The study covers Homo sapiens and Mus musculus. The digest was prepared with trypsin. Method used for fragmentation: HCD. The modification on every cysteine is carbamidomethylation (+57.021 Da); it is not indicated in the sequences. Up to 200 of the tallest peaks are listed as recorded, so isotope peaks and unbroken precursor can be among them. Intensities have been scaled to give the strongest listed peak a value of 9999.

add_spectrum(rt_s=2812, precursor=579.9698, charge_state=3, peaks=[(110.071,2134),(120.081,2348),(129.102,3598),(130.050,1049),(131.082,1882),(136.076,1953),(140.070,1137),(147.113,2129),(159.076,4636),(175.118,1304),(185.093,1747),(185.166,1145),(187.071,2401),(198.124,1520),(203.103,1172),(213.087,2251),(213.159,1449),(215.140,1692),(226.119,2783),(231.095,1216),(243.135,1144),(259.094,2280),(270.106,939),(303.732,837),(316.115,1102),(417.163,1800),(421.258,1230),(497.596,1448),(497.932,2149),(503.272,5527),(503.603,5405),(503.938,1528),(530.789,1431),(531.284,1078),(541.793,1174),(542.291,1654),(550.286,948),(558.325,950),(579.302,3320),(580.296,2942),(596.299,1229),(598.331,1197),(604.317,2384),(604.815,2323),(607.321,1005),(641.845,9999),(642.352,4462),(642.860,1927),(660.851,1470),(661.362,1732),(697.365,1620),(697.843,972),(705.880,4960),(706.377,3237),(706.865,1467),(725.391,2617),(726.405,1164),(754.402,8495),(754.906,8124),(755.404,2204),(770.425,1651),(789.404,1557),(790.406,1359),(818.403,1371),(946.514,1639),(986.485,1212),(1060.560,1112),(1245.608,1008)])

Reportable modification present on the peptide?
The answer is no.

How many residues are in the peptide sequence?
Residues: 15.

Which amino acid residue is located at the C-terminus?
The residue is arginine (R).

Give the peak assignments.
175.118 y1 | 421.258 y3 | 550.286 y4 | 607.321 y5 | 541.793 y9++ | 598.331 y10++ | 641.845 y11++ | 705.880 y12++ | 754.402 y13++ | 503.272 y13+++ | 231.095 b2 | 697.365 y12-NH3++ | 213.087 b2-H2O | 203.103 a2 | 120.081 imm F | 503.603 y13+++ iso1 | 503.938 y13+++ iso2 | 642.352 y11++ iso1 | 706.377 y12++ iso1 | 754.906 y13++ iso1 | 755.404 y13++ iso2

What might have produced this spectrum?
ETPQSLAFTRGEVFR - high